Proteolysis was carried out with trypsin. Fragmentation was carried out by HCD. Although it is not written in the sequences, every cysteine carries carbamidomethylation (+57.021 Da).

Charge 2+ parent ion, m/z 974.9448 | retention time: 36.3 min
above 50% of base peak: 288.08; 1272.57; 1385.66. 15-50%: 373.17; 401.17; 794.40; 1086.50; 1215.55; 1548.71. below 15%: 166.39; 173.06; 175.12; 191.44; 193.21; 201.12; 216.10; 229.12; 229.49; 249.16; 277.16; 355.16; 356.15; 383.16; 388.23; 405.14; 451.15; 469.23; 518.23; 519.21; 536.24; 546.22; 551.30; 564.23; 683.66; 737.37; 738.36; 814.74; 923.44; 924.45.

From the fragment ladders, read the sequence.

For the precursor at m/z 974.9448 in charge state 2+, the neutral mass is 1947.875 Da.

The y-ion series, read from the C-terminus, with a start of 19.018 (water plus a proton):
y1 175.12: +156.10 = R
y3 388.23: +213.11 = a gap that fits G + R, or N + V (order open)
y4 551.30: +163.07 = Y
y5 737.37: +186.07 = W
y6 794.40: +57.03 = G
y7 923.44: +129.04 = E
y8 1086.50: +163.06 = Y
y9 1215.55: +129.05 = E
y10 1272.57: +57.02 = G
y11 1385.66: +113.09 = L/I
y12 1548.71: +163.05 = Y
From the last y ion to the whole peptide (MH+): 400.17 = a gap (residues unknown)

b fragments, read from the N-terminus, starting with one proton (1.007):
b2 173.06: +172.05 = a gap that fits D + G (order open)
b3 288.08: +115.02 = D
b4 401.17: +113.09 = L/I
b5 564.23: +163.06 = Y

These singly charged ions give only part of the sequence: <172.05>DLYLGEYEGWY<213.11>R. L = Leu or Ile.

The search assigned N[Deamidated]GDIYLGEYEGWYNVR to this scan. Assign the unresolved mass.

The gap of 172.05 is N[Deamidated]G, calculated 172.048.
The gap of 213.11 is NV, calculated 213.111.
The peptide's calculated mass is 1947.864 Da.

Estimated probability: 98%
Peak annotations:
  175.12 y(1)
  388.23 y(3)
  551.30 y(4)
  737.37 y(5)
  794.40 y(6)
  923.44 y(7)
  1086.50 y(8)
  1215.55 y(9)
  1272.57 y(10)
  1385.66 y(11)
  1548.71 y(12)
  173.06 b(2)
  288.08 b(3)
  401.17 b(4)
  564.23 b(5)
  383.16 b(4)-H2O
  546.22 b(5)-H2O
  373.17 a(4)
  536.24 a(5)
  201.12 DI-CO internal
  229.12 DI internal
  249.16 IY-CO internal
  277.16 IY internal